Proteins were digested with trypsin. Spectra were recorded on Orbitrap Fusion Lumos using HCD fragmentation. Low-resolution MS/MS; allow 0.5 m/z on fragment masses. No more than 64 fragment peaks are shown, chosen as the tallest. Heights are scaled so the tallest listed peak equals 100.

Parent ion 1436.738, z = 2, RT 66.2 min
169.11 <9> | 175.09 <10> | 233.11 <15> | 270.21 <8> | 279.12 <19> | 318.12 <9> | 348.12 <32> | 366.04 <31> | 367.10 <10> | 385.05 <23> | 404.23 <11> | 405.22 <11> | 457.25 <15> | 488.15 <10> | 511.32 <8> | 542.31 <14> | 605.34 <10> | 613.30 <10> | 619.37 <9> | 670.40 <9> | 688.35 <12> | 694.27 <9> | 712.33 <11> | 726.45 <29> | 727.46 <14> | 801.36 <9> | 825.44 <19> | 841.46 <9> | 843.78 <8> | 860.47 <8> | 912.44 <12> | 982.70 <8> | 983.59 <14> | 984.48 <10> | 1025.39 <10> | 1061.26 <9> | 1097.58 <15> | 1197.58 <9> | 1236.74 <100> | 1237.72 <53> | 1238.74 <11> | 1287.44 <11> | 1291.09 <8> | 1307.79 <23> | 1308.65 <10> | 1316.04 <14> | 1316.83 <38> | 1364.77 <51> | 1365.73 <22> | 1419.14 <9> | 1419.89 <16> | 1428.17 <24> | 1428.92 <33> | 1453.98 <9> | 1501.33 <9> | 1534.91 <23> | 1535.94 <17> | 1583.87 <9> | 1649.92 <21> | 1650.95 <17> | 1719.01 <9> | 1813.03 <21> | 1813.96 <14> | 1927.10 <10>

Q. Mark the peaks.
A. 175.09 y1 +R | 613.30 y5 | 726.45 y6 +L | 841.46 y7 +D | 912.44 y8 +A | 983.59 y9 +A | 1236.74 y12 +PGV | 1307.79 y13 +A | 1364.77 y14 +G | 1534.91 y16 +VA | 1649.92 y17 +D | 825.44 y17++ | 1813.03 y18 +Y | 860.47 b8 | 542.31 b5-NH3 | 1419.89 b13-H2O | 727.46 y6 isotope | 984.48 y9 isotope | 1237.72 y12 isotope | 1308.65 y13 isotope | 1365.73 y14 isotope | 1535.94 y16 isotope | 1650.95 y17 isotope | 1813.96 y18 isotope

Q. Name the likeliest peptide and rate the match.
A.
  QLPYGSTLSLYDVAGAPGVAADLSHVDR	very strong

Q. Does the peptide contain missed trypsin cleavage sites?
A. None present.

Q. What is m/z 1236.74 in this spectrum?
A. The m/z 1236.74 peak is y12, meaning the last 12 residues (PGVAADLSHVDR), charge 1+.